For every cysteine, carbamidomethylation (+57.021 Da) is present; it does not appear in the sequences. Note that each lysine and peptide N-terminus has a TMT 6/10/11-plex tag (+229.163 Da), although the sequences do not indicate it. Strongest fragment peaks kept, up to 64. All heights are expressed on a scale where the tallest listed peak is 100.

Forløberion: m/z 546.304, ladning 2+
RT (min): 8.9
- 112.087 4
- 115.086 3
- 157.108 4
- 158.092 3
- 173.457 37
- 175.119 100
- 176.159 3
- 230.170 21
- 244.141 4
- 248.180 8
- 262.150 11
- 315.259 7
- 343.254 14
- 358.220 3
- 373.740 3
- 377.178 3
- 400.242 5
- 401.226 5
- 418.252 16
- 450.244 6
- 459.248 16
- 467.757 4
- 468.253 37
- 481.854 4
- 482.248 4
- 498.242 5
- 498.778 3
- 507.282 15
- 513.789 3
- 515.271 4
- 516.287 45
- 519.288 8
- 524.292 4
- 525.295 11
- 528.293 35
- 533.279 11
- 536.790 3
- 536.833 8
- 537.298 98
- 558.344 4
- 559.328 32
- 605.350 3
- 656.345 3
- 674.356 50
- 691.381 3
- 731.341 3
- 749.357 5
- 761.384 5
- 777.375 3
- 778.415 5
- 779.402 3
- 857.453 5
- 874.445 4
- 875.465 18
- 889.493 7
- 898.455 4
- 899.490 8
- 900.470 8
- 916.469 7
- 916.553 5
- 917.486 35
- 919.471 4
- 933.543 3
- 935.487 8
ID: ITDDSRR (prob. 85%)
From protein: Filamin-B (FLNB, O75369)
Protein positions: 1908-1914
Residues the ladder does not order: T2-D3
Peaks accounted for: 112.09: imm. R-NH3, 157.11: y(1)-H2O, 158.09: y(1)-NH3, 175.12: y(1), 230.17: intact tag, 244.14: int SR, 315.26: a(1), 343.25: b(1), 400.24: y(3)-H2O, 401.23: y(3)-NH3, 418.25: y(3), 450.24: b(6)-H2O²⁺, 459.25: b(6)²⁺, 515.27: y(4)-H2O, 533.28: y(4), 537.30: prec-H2O²⁺, 559.33: b(3), 656.35: b(4)-H2O, 674.36: b(4), 731.34: y(6)-H2O, 749.36: y(6), 761.38: b(5), 889.49: a(6), 900.47: b(6)-NH3, 917.49: b(6)

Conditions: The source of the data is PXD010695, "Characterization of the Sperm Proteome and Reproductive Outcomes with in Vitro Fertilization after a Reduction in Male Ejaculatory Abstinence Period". The origin of the sample is Homo sapiens. The sample: material: sperm from semen; clinical group: normal. The proteins were cleaved with trypsin. These are HCD spectra acquired on Orbitrap Fusion.